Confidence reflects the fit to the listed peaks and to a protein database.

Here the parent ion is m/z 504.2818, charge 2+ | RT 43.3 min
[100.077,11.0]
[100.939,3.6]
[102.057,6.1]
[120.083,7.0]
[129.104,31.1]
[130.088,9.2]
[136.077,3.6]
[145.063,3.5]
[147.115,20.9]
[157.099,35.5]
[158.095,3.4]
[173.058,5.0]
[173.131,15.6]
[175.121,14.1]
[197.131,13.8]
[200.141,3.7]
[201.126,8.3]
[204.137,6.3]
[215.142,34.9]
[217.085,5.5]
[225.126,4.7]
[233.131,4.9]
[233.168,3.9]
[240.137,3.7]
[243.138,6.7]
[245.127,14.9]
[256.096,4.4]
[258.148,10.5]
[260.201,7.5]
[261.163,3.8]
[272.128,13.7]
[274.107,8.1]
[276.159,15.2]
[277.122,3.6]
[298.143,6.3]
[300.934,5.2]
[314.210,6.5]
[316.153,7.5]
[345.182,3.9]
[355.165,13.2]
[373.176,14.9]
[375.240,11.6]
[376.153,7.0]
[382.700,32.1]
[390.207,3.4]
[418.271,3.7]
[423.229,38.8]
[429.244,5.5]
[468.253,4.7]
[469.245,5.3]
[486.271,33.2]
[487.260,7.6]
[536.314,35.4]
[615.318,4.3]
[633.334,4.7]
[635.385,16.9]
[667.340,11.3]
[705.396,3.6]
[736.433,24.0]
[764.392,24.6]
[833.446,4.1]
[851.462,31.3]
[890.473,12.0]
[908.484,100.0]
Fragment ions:
147.115 → y1
276.159 → y2
423.229 → y3
536.314 → y4
635.385 → y5
736.433 → y6
851.462 → y7
908.484 → y8
157.099 → b2
272.128 → b3
373.176 → b4
130.088 → y1-NH3
258.148 → y2-H2O
833.446 → y7-H2O
890.473 → y8-H2O
355.165 → b4-H2O
129.104 → a2
345.182 → a4
145.063 → internal-GD-CO
173.058 → internal-GD
173.131 → internal-TV-CO
201.126 → internal-TV
217.085 → internal-DT
233.168 → internal-LF-CO
256.096 → internal-GDT-H2O
261.163 → internal-LF
274.107 → internal-GDT
277.122 → internal-FE
298.143 → internal-DTV-H2O
314.210 → internal-TVL
316.153 → internal-DTV
390.207 → internal-LFE
102.057 → imm. E
120.083 → imm. F
Top hit: VGDTVLFEK
Confidence: 99%
Also possible: nothing close
Modifications: none
Theoretical neutral mass: 1006.5335 Da
Precursor error: +15.4 ppm
Bond coverage: 8 of 8
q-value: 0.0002
Order not shown by the fragments: none

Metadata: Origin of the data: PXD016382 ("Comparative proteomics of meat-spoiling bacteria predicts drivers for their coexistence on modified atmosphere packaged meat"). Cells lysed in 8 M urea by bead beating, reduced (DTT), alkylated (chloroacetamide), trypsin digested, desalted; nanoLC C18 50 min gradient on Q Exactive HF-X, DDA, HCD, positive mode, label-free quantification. Sample conditions: material: bacterial cells; medium: meat simulation medium; time: exponential growth phase. The protease here was trypsin. Instrument = Q Exactive HF-X; fragmentation = HCD.